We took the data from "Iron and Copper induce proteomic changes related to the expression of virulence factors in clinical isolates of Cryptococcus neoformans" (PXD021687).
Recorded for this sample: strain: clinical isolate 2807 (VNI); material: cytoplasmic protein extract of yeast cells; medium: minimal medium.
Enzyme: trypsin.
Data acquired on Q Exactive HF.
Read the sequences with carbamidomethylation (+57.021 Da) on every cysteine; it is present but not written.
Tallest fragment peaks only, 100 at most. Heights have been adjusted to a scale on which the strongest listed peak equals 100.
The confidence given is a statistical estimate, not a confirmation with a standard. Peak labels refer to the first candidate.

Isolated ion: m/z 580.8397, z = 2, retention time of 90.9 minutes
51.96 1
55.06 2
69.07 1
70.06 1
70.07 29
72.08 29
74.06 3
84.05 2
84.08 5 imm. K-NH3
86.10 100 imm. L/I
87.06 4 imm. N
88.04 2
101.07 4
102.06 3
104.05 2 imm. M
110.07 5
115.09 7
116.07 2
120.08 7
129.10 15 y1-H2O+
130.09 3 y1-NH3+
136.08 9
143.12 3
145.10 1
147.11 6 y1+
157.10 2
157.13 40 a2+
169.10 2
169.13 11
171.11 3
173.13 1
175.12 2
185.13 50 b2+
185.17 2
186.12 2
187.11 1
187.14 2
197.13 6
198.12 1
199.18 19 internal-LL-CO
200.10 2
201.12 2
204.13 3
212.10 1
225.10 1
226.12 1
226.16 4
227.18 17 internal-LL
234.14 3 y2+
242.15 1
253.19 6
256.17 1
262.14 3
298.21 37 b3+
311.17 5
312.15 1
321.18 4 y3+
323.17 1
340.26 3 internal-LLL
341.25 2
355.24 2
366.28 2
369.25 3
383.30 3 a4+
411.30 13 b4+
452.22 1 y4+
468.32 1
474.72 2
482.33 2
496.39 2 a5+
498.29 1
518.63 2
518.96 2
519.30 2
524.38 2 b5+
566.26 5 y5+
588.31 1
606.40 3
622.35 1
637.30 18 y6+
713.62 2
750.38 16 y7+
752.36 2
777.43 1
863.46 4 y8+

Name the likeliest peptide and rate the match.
{"ALLLLANMSSK": 0.99}

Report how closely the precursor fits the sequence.
theoretical_mz=580.8390; error=+1.2 ppm.

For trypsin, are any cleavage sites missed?
It has none.